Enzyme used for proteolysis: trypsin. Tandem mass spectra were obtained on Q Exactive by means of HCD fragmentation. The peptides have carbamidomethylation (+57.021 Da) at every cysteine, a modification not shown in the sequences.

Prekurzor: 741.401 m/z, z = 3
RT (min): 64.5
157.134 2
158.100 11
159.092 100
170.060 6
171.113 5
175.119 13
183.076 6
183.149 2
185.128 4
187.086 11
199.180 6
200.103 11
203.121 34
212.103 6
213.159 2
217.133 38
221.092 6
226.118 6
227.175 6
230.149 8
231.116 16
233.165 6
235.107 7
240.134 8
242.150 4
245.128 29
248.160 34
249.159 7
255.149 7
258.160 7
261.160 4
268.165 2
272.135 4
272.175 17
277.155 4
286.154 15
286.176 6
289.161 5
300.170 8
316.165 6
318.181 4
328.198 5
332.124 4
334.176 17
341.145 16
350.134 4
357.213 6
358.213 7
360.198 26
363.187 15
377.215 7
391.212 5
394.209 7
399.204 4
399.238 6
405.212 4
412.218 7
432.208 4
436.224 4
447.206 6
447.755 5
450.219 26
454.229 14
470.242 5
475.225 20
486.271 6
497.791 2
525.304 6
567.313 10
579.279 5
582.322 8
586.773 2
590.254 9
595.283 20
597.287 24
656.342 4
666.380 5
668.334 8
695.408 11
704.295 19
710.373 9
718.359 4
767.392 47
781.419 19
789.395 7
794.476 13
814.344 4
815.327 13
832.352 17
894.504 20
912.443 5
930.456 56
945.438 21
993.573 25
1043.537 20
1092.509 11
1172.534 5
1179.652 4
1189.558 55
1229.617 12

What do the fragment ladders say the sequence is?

Precursor m/z 741.401 at 3+ works out to 2221.181 Da neutral mass.

Stepping through the y ions from the C-terminus, beginning from water plus a proton (19.018):
y2 248.160: +229.142 = possibly K + T
y3 363.187: +115.027 = D
y4 450.219: +87.032 = S
y5 597.287: +147.068 = F
y6 710.373: +113.086 = L/I
y7 767.392: +57.019 = G
y8 930.456: +163.064 = Y
y9 1043.537: +113.081 = L/I
y10 1229.617: +186.080 = W
Interval from the last y ion to the full peptide (MH+): 992.57 = a gap (residues unknown)

b series, N-terminal end first, starting from the mass of a proton (1.007):
b2 200.103: +199.096 = possibly A + Q
b3 328.198: +128.095 = K
b(n) 668.334: +340.136 = a gap (residues unknown)
b(n) 781.419: +113.085 = L/I
b(n) 894.504: +113.085 = L/I
b(n) 993.573: +99.069 = V
b(n) 1179.652: +186.079 = W

From these steps alone: [199.096 Da]K[340.136 Da]LLVWLYGLFSD[229.142 Da]. Mass does not tell L from I, so L stands for either.

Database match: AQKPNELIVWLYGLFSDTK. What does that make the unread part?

Gap 199.096 -> AQ (199.096)
Gap 340.136 -> PNE (340.138)
Gap 229.142 -> TK (229.143)
Whole peptide: calculated 2221.178 Da, measured 2221.181.

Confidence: firm
Peaks accounted for: 159.092: W immonium, 183.076: b2-NH3, 200.103: b2, 230.149: y2-H2O, 248.160: y2, 318.181: internal GLF, 328.198: b3, 332.124: internal FSD-H2O, 334.176: internal LYG, 341.145: internal PNE, 350.134: internal FSD, 363.187: y3, 391.212: b7²⁺, 399.238: internal IVW, 405.212: internal GLFS, 432.208: y4-H2O, 447.755: b8²⁺, 450.219: y4, 454.229: internal PNEL, 567.313: internal PNELI, 579.279: y5-H2O, 597.287: y5, 666.380: internal PNELIV, 668.334: b6, 710.373: y6, 767.392: y7, 781.419: b7, 894.504: b8, 912.443: y8-H2O, 930.456: y8, 993.573: b9, 1043.537: y9, 1179.652: b10, 1229.617: y10
Likely interfering peptide: MVFSVATALIPFLQNDDANR (3+), giving 175.119: y1, 231.116: b2, 289.161: y2, 360.198: y3, 475.225: y4, 590.254: y5, 704.295: y6, 832.352: y7, 945.438: y8, 1092.509: y9, 1189.558: y10